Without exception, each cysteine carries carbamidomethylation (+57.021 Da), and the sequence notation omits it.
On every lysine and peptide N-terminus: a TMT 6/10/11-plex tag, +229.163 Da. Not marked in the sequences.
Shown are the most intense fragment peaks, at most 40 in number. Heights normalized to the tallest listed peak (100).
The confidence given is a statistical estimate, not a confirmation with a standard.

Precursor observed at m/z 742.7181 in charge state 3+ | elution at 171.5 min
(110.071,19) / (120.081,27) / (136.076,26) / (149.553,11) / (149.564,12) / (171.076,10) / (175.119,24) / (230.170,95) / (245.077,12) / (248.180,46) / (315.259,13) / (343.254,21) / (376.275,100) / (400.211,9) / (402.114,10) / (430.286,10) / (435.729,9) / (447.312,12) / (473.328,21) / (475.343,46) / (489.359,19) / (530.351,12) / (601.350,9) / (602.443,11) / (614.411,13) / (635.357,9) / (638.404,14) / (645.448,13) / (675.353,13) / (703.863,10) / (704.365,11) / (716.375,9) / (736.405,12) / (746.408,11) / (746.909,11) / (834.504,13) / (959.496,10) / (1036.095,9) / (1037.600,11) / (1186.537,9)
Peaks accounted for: 376.275 y1, 475.343 y2, 638.404 y3, 635.357 b3, 736.405 b4, 1186.537 b8, 136.076 imm. Y, 230.170 cleaved tag
First choice: YEITYDDGVATMYVK - 90%
Theoretical neutral mass: 2225.1332 Da | Matched intensity: 41%

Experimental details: Sample species: Sus scrofa domesticus. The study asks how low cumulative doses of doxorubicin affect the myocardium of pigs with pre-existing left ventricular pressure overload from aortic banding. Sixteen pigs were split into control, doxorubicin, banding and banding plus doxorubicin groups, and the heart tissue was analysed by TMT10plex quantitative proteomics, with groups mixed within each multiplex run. Recorded for this sample: strain: Large White; material: myocardial tissue. Digested with trypsin. The spectra come from Orbitrap Fusion, and fragmentation was by HCD.